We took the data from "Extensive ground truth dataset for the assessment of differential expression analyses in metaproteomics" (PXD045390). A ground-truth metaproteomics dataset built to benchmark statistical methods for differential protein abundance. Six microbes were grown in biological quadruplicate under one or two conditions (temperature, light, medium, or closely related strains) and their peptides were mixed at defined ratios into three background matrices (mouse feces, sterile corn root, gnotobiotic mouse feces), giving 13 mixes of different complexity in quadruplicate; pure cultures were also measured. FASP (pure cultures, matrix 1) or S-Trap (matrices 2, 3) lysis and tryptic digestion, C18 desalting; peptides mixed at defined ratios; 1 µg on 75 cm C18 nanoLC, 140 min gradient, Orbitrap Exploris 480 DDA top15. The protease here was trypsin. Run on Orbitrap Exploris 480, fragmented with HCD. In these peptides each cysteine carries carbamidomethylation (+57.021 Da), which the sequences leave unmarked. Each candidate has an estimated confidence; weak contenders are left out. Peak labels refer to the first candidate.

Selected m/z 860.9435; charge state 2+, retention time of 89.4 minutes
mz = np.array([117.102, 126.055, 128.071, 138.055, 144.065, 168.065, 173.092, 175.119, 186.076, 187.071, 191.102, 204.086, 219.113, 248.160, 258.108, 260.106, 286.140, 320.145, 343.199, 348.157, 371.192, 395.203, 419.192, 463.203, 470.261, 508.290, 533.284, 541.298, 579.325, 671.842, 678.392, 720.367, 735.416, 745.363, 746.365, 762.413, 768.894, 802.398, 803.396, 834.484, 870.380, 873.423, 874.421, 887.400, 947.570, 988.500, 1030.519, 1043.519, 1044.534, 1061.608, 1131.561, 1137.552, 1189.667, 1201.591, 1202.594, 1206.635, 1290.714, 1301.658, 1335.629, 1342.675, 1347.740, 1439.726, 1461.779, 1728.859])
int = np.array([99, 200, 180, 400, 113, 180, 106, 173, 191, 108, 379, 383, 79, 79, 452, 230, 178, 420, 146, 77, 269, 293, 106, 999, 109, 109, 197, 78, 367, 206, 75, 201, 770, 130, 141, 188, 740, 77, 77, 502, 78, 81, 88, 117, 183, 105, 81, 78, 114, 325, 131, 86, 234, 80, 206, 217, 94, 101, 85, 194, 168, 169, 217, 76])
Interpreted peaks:
- y1, 175.119
- b2, 260.106
- y3, 395.203
- y4, 508.290
- y5, 579.325
- y6, 678.392
- y7, 735.416
- y15-H2O++, 802.398
- y8, 834.484
- b8-NH3, 870.380
- b8, 887.400
- y9, 947.570
- y10, 1061.608
- y11, 1189.667
- y12, 1290.714
- y13, 1347.740
- y14, 1461.779
Match: VCNGTQNLVGVAIGYR - confident, 99%
Modifications: only the fixed ones; Formula: C73H121N23O23S; Precursor error: -0.1 ppm; Bond coverage: 13 of 15; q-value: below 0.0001; Observed mass: 1719.872 Da
Apparently also in the isolation window: FAEAVASGIQPDPNFR [z=2] - b2 219.113, b3 348.157, b4 419.192, y4 533.284, y6 745.363, y7 873.423, y9 1043.519, y11 1201.591